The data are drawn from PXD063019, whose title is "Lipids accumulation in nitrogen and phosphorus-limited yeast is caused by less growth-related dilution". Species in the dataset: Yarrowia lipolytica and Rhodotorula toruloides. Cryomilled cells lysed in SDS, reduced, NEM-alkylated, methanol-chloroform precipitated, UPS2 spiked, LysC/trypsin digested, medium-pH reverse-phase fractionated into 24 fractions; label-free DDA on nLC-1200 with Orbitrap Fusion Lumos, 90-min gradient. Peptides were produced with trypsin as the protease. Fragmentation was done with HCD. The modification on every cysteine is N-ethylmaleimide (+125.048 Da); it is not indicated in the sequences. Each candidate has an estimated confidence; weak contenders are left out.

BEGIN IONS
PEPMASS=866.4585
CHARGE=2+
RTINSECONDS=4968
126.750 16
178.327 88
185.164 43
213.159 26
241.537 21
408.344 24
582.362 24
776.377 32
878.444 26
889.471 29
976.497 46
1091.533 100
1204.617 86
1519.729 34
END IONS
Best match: LVTDVLDSLEVASSQR
How sure: 90%
Modified residues: none
Chemical formula: C73H126N20O28
Mass error: -1.5 ppm
Bond coverage: 6 of 15
Observed mass: 1730.902 Da
Stretches of unproven order: L1-V2, T3-V5, E10-R16
Peak assignments: 185.164 = a2; 213.159 = b2; 776.377 = y7; 889.471 = y8; 976.497 = y9; 1091.533 = y10; 1204.617 = y11